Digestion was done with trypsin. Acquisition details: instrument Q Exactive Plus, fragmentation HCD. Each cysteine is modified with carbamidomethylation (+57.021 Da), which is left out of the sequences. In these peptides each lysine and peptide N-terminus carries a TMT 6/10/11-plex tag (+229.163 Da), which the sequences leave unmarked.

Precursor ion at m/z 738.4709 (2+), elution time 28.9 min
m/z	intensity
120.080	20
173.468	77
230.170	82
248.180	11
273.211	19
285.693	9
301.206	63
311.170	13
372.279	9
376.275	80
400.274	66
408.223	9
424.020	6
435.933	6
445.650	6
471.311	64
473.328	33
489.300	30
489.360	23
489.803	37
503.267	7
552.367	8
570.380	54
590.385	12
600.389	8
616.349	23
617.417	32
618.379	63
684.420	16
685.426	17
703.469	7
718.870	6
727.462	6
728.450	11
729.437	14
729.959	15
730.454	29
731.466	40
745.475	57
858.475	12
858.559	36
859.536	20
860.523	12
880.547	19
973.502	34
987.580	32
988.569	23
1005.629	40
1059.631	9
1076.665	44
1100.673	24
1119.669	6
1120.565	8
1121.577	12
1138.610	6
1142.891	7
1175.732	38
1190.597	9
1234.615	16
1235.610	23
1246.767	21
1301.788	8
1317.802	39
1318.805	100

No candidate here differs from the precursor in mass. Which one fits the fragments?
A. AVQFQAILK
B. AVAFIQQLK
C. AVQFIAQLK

Choice B, AVAFIQQLK. b and y ion matches: 8 for A, 15 for B and 10 for C.

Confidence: firm
Fragment matches: 376.28 -> y1 +K; 489.36 -> y2 +L; 617.42 -> y3 +Q; 745.48 -> y4 +Q; 858.56 -> y5 +I; 1005.63 -> y6 +F; 1076.67 -> y7 +A; 1175.73 -> y8 +V; 301.21 -> b1 +A; 400.27 -> b2 +V; 471.31 -> b3 +A; 618.38 -> b4 +F; 731.47 -> b5 +I; 987.58 -> b7 +QQ; 1100.67 -> b8 +L; 600.39 -> y3-NH3; 727.46 -> y4-H2O; 728.45 -> y4-NH3; 1059.63 -> y7-NH3; 273.21 -> a1; 372.28 -> a2; 590.39 -> a4; 703.47 -> a5; 729.96 -> precursor-NH3++; 120.08 -> imm(F); 230.17 -> intact tag
Apparently also in the isolation window: EGSLLEDFNPPVNPPK (3+, m/z 737.74): 473.33 -> y2; 503.27 -> b3; 570.38 -> y3; 616.35 -> b4; 684.42 -> y4; 729.44 -> b5; 858.48 -> b6; 880.55 -> y6; 973.50 -> b7; 1120.57 -> b8; 1234.62 -> b9